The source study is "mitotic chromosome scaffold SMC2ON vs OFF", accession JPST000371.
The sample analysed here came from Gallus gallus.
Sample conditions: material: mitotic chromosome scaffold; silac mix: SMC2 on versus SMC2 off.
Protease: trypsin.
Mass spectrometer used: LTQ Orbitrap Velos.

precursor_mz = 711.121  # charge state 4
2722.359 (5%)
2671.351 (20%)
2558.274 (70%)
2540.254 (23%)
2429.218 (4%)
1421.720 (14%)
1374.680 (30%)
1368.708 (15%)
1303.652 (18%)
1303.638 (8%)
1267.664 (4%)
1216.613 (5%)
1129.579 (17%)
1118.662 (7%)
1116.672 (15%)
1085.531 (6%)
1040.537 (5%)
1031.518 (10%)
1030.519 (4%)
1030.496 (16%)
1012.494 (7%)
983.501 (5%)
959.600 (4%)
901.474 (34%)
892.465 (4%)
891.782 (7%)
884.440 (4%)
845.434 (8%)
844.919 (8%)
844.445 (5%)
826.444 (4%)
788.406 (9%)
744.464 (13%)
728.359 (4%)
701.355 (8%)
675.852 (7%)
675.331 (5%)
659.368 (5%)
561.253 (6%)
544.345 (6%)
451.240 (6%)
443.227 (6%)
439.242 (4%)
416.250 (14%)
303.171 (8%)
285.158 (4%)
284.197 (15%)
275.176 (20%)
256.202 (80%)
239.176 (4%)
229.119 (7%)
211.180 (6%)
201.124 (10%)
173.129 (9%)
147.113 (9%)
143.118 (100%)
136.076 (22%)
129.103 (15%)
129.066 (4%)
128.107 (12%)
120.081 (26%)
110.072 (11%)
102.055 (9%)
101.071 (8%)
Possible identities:
  (cam)-LLEDVLHYINTVASSVEGNADKPTAK (prob. 75%)
Precursor neutral mass: 2840.455 Da
Identified fragments:
2722.359 (5%) = ?
2671.351 (20%) = y25
2558.274 (70%) = y24
2540.254 (23%) = y24-18
2429.218 (4%) = y23
1421.720 (14%) = ?
1374.680 (30%) = y14
1368.708 (15%) = b11
1303.652 (18%) = y13
1303.638 (8%) = ?
1267.664 (4%) = b10
1216.613 (5%) = y12
1129.579 (17%) = y11
1118.662 (7%) = ?
1116.672 (15%) = ?
1085.531 (6%) = ?
1040.537 (5%) = b8
1031.518 (10%) = ?
1030.519 (4%) = y10
1030.496 (16%) = ?
1012.494 (7%) = y10-18
983.501 (5%) = ?
959.600 (4%) = ?
901.474 (34%) = y9
892.465 (4%) = y18-18^2+
891.782 (7%) = ?
884.440 (4%) = y9-17
845.434 (8%) = ?
844.919 (8%) = y17^2+
844.445 (5%) = y8
826.444 (4%) = y8-18
788.406 (9%) = ?
744.464 (13%) = ?
728.359 (4%) = ?
701.355 (8%) = y20^3+
675.852 (7%) = b11-18^2+
675.331 (5%) = ?
659.368 (5%) = y6
561.253 (6%) = ?
544.345 (6%) = y5
451.240 (6%) = y9^2+
443.227 (6%) = ?
439.242 (4%) = b7^2+
416.250 (14%) = y4
303.171 (8%) = ?
285.158 (4%) = ?
284.197 (15%) = b2
275.176 (20%) = ?
256.202 (80%) = a2
239.176 (4%) = ?
229.119 (7%) = internal-VE
211.180 (6%) = ?
201.124 (10%) = y2-17
173.129 (9%) = ?
147.113 (9%) = y1
143.118 (100%) = a1
136.076 (22%) = imm Y
129.103 (15%) = y1-18
129.066 (4%) = ?
128.107 (12%) = ?
120.081 (26%) = ?
110.072 (11%) = imm H
102.055 (9%) = imm E
101.071 (8%) = ?